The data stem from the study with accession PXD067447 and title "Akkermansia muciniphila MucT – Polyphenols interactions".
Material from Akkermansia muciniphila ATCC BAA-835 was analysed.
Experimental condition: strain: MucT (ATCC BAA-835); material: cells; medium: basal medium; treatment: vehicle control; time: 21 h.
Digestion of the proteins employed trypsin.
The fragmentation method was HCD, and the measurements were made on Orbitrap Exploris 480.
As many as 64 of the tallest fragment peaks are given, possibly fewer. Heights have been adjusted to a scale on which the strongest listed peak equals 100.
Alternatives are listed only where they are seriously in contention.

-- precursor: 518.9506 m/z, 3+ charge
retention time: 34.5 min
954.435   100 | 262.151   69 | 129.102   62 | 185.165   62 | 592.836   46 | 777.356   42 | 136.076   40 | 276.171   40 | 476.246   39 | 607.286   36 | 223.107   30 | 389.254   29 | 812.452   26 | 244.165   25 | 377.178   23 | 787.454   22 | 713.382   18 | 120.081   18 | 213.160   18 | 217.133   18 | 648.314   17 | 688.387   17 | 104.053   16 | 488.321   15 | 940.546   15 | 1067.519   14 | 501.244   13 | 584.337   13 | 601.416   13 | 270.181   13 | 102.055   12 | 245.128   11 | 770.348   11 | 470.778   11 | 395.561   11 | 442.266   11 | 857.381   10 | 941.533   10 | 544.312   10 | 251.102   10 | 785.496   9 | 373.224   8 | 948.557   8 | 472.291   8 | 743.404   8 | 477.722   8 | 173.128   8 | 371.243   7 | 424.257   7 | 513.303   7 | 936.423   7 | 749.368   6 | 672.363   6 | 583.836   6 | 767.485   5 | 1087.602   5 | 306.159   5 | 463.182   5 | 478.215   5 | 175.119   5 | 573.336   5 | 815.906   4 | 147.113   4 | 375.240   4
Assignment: LVFKIPSYMVDSR, probability 99%
Modified residues: none
Error: +1.5 ppm
Explained intensity: 55%
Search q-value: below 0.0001
From protein: AsmA-like C-terminal domain-containing protein (Amuc_1639, B2UM15)
Protein positions: 442-454
Organism: Akkermansia muciniphila
Neutral mass: 1553.830 Da
Annotation:
954.435   100 y8 | 262.151   69 y2 | 129.102   62 ? | 185.165   62 a2 | 592.836   46 ? | 777.356   42 ? | 136.076   40 immonium Y | 276.171   40 int(FK) | 476.246   39 y4 | 607.286   36 y5 | 223.107   30 int(SY-CO) | 389.254   29 int(FKI) | 812.452   26 ? | 244.165   25 ? | 377.178   23 y3 | 787.454   22 ? | 713.382   18 ? | 120.081   18 immonium F | 213.160   18 b2 | 217.133   18 ? | 648.314   17 ? | 688.387   17 ? | 104.053   16 immonium M | 488.321   15 b4 | 940.546   15 ? | 1067.519   14 y9 | 501.244   13 ? | 584.337   13 ? | 601.416   13 ? | 270.181   13 ? | 102.055   12 ? | 245.128   11 y2-NH3 | 770.348   11 y6 | 470.778   11 ? | 395.561   11 ? | 442.266   11 ? | 857.381   10 y7 | 941.533   10 ? | 544.312   10 ? | 251.102   10 int(SY) | 785.496   9 b7 | 373.224   8 ? | 948.557   8 b8 | 472.291   8 ? | 743.404   8 ? | 477.722   8 y8++ | 173.128   8 ? | 371.243   7 ? | 424.257   7 ? | 513.303   7 ? | 936.423   7 y8-H2O | 749.368   6 ? | 672.363   6 ? | 583.836   6 ? | 767.485   5 b7-H2O | 1087.602   5 ? | 306.159   5 ? | 463.182   5 ? | 478.215   5 ? | 175.119   5 y1 | 573.336   5 ? | 815.906   4 ? | 147.113   4 ? | 375.240   4 int(VFK)
Likely co-fragmented peptide: KWADFEIPFKVEAAPTPK (4+), giving y1 147.113, y2 244.165, y4 442.266, b4 501.244, y5 513.303, y6 584.337, b5 648.314, y7 713.382, b6 777.356, y8 812.452, y9 940.546